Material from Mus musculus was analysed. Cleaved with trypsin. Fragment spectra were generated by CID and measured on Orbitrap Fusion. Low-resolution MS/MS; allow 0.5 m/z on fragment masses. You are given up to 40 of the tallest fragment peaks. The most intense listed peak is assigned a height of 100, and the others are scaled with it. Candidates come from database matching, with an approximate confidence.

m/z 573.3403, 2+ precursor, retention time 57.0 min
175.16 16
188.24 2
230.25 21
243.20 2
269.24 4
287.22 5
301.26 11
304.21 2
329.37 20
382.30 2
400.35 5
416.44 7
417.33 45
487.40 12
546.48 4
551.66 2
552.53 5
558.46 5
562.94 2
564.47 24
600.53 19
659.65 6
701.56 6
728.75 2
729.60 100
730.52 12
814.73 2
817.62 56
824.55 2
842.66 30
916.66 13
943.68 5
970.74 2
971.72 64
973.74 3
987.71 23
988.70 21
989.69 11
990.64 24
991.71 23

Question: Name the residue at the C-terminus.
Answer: Arginine, written R.

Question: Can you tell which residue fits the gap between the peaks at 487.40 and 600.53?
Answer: A residue mass of 113.08, that of leucine or isoleucine (L/I), matches the observed gap of 113.13.

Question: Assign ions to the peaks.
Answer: y1 175.16, y2-17 287.22, a1 301.26, y2 304.21, b1 329.37, b2 416.44, y3 417.33, b3 487.40, y4 546.48, precursor-18^2 564.47, b4 600.53, y5 659.65, a5 701.56, b5 729.60, y6 730.52, a6 814.73, y7 817.62, b6-18 824.55, b6 842.66, a7 943.68, b7 971.72

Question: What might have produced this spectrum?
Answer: [+229.1629]-VSALEIER
Confidence: 99%

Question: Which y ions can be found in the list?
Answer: y1, y2, y3, y4, y5, y6 and y7.

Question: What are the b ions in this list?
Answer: b1, b2, b3, b4, b5, b6 and b7.

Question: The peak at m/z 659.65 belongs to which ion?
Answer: It is y5 at m/z 659.65: the last 5 residues (LEIER), charge 1+.